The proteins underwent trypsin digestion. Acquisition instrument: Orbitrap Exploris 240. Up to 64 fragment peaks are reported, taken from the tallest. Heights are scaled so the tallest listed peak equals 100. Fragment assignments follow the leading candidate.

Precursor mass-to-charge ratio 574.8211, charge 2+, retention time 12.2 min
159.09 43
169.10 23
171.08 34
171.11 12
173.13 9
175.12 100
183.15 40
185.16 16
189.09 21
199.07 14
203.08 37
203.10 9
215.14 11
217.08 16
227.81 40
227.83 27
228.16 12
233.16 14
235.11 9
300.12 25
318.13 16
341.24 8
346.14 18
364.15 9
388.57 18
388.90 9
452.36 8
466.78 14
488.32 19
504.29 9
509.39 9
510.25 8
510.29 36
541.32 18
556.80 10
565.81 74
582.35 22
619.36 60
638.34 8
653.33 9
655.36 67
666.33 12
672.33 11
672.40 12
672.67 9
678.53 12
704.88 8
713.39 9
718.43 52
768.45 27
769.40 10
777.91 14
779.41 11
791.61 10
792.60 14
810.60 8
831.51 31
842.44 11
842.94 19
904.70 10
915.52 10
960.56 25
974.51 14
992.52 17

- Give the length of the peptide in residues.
  10 residues.

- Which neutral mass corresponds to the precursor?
  1147.628 Da, obtained as 2 × (m/z − 1.00728).

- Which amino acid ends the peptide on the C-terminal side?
  Arginine, R.

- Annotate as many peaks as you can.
  175.12 y1 +R, 488.32 y4 +SLL, 619.36 y5 +M, 718.43 y6 +V, 831.51 y7 +L, 960.56 y8 +E, 189.09 b2 +ST, 318.13 b3 +E, 171.08 b2-H2O, 300.12 b3-H2O

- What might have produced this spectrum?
  STELVMSLLR
Estimated confidence: 99%

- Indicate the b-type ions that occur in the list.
  b2 and b3.

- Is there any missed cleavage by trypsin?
  None were missed.